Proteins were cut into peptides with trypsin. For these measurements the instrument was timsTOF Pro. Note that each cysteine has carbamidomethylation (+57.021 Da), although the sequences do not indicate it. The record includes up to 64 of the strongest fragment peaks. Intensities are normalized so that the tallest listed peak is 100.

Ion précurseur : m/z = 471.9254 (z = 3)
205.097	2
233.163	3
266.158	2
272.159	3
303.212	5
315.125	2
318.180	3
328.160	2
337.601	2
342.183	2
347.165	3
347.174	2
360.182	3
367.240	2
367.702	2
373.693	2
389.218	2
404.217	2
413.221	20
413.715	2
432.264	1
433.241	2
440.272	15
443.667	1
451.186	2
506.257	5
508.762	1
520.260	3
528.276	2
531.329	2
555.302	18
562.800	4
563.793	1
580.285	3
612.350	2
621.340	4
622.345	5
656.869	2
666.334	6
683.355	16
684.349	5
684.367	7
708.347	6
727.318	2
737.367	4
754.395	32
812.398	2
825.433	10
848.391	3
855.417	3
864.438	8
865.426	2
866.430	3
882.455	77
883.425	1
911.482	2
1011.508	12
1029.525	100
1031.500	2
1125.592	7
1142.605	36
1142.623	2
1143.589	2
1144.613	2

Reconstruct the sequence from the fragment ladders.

In neutral form, the 3+ precursor at m/z 471.9254 has a mass of 1412.754 Da.

y ladder, read from the C-terminal end, beginning with water plus a proton (19.018):
y2 303.212: +284.194 = a gap that may be K + R (this step gives no order)
y3 440.272: +137.060 = H
y4 555.302: +115.030 = D
y5 683.355: +128.053 = Q
y6 754.395: +71.040 = A
y7 825.433: +71.038 = A
y8 882.455: +57.022 = G
y9 1029.525: +147.070 = F
y10 1142.605: +113.080 = L/I
What remains between the final y ion and the whole peptide (MH+)? 271.16 = residues left unassigned

Sequence with mass gaps: {271.16}LFGAAQDH{284.194}. L is written for L/I.

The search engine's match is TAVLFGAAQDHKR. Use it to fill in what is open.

271.16: TAV, 271.153 by calculation
284.194: KR, 284.196 by calculation
Its calculated mass is 1412.752 Da, and the precursor gives 1412.754.

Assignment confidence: confident
Marked peaks:
mz,ion
205.097,internal FG
272.159,b(3)
303.212,y(2)
318.180,internal LFG
328.160,internal GAAQ
342.183,y(5)^2
347.174,internal FGAA
367.240,b(4)-H2O
389.218,internal LFGA
404.217,y(7)-H2O^2
413.221,y(7)^2
440.272,y(3)
506.257,y(9)-H2O^2
555.302,y(4)
562.800,y(10)-H2O^2
621.340,y(11)^2
666.334,y(5)-NH3
683.355,y(5)
737.367,y(6)-NH3
754.395,y(6)
825.433,y(7)
864.438,y(8)-H2O
865.426,y(8)-NH3
882.455,y(8)
1011.508,y(9)-H2O
1029.525,y(9)
1125.592,y(10)-NH3
1142.605,y(10)